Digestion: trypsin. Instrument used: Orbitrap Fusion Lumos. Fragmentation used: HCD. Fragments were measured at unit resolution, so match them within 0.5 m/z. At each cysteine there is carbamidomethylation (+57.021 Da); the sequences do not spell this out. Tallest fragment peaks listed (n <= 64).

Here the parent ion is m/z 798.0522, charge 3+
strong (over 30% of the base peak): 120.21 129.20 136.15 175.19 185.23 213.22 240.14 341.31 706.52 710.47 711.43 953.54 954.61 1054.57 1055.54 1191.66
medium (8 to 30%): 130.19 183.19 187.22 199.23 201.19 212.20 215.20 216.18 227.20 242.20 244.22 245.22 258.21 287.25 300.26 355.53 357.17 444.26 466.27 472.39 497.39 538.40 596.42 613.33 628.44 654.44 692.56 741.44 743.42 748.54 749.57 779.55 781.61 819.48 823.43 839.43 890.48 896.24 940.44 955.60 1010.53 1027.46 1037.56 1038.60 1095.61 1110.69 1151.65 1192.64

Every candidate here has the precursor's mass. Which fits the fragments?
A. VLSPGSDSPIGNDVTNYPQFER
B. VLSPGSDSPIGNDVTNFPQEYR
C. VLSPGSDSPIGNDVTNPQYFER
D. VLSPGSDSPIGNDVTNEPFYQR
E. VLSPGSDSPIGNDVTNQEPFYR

D

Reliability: 99%
Ions assigned: imm. F = 120.21, imm. Y = 136.15, y1 = 175.19, a2 = 185.23, b2 = 213.22, b3 = 300.26, y3 = 466.27, y4 = 613.33, y5 = 710.47, y5 13C = 711.43, b8 = 743.42, y6 = 839.43, b18++ = 890.48, y7 or b10 = 953.54, b11 = 1010.53, y8-NH3 = 1037.56, y8 = 1054.57, y8 13C = 1055.54